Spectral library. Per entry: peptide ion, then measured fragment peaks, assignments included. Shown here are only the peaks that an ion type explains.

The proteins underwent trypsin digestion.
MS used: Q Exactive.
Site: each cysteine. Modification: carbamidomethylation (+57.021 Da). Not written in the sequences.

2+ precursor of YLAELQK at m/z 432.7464
- m/z=101.07, I=0.06 imm(Q)
- m/z=102.06, I=0.03 imm(E)
- m/z=129.10, I=0.12 y1-18
- m/z=130.09, I=0.06 y1-17
- m/z=136.08, I=1.00 imm(Y)
- m/z=147.11, I=0.08 y1
- m/z=173.09, I=0.04 int(AE-28)
- m/z=185.13, I=0.04 int(LA)
- m/z=201.09, I=0.15 int(AE)
- m/z=242.15, I=0.07 int(LQ)
- m/z=249.16, I=0.25 a2
- m/z=257.16, I=0.06 y2-18
- m/z=258.15, I=0.14 y2-17
- m/z=275.17, I=0.06 y2
- m/z=277.16, I=0.03 b2
- m/z=314.17, I=0.10 int(LAE)
- m/z=388.26, I=0.08 y3
- m/z=517.30, I=0.03 y4
- m/z=588.34, I=0.16 y5
- m/z=701.42, I=0.04 y6
Conf.: 0.99

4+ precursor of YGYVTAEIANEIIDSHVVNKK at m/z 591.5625
- m/z=102.05, I=0.30 imm(E)
- m/z=110.07, I=0.19 imm(H)
- m/z=129.10, I=0.30 y1-18
- m/z=130.09, I=0.15 y1-17
- m/z=136.08, I=1.00 imm(Y)
- m/z=145.10, I=0.06 int(TA-28)
- m/z=147.11, I=0.20 y1
- m/z=173.09, I=0.16 int(TA)
- m/z=186.09, I=0.16 int(AN)
- m/z=193.10, I=0.13 a2
- m/z=201.09, I=0.07 int(AE)
- m/z=201.12, I=0.07 int(VT)
- m/z=216.10, I=0.13 int(NE-28)
- m/z=221.09, I=0.13 b2
- m/z=226.08, I=0.05 int(NE-18)
- m/z=244.09, I=0.24 int(NE)
- m/z=275.21, I=0.07 y2
- m/z=302.13, I=0.07 int(TAE)
- m/z=315.13, I=0.14 int(ANE)
- m/z=340.13, I=0.09 int(DSH)
- m/z=357.18, I=0.07 int(NEI)
- m/z=384.15, I=0.17 b3
- m/z=389.25, I=0.06 y3
- m/z=439.19, I=0.08 int(DSHV)
- m/z=488.32, I=0.10 y4
- m/z=520.30, I=0.18 y9(2+)
- m/z=576.84, I=0.07 y10(2+)
- m/z=587.38, I=0.06 y5
- m/z=724.45, I=0.07 y6
- m/z=926.50, I=0.18 y8
- m/z=1039.58, I=0.33 y9
Conf.: 0.99

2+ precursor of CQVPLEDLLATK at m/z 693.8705
- m/z=101.07, I=0.20 imm(Q)
- m/z=129.10, I=0.40 y1-18
- m/z=130.09, I=0.12 y1-17
- m/z=133.04, I=0.25 a1
- m/z=147.11, I=0.21 y1
- m/z=248.16, I=0.27 y2
- m/z=271.09, I=0.10 b2-18
- m/z=272.07, I=0.19 b2-17
- m/z=289.10, I=1.00 b2
- m/z=319.20, I=0.09 y3
- m/z=340.19, I=0.17 int(PLE)
- m/z=388.17, I=0.17 b3
- m/z=432.28, I=0.12 y4
- m/z=455.21, I=0.37 int(PLED)
- m/z=568.30, I=0.17 int(PLEDL)
- m/z=999.58, I=0.30 y9
Conf.: 0.99

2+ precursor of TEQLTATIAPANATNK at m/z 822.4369
- m/z=101.07, I=0.54 imm(Q)
- m/z=129.10, I=0.22 y1-18
- m/z=169.10, I=0.09 int(AP)
- m/z=173.09, I=0.05 int(TA)
- m/z=197.13, I=0.11 int(LT-18)
- m/z=203.10, I=0.25 a2
- m/z=214.16, I=0.17 int(QL-28)
- m/z=215.14, I=0.05 int(LT)
- m/z=231.10, I=0.34 b2
- m/z=240.10, I=0.12 int(EQ-18)
- m/z=242.15, I=0.11 int(QL)
- m/z=258.11, I=0.13 int(EQ)
- m/z=261.16, I=0.10 y2
- m/z=283.14, I=0.22 int(PAN)
- m/z=341.15, I=0.09 b3-18
- m/z=354.18, I=0.22 int(APAN)
- m/z=359.16, I=0.48 b3
- m/z=362.20, I=0.12 y3
- m/z=433.24, I=0.10 y4
- m/z=455.22, I=0.06 int(PANAT)
- m/z=472.24, I=0.09 b4
- m/z=547.29, I=0.08 y5
- m/z=569.27, I=0.05 int(PANATN)
- m/z=698.35, I=0.07 y7-17
- m/z=715.38, I=1.00 y7
- m/z=769.39, I=0.06 y8-17
- m/z=786.41, I=0.60 y8
- m/z=899.49, I=0.17 y9
- m/z=1000.54, I=0.17 y10
- m/z=1071.58, I=0.11 y11
- m/z=1172.62, I=0.15 y12
Conf.: 0.99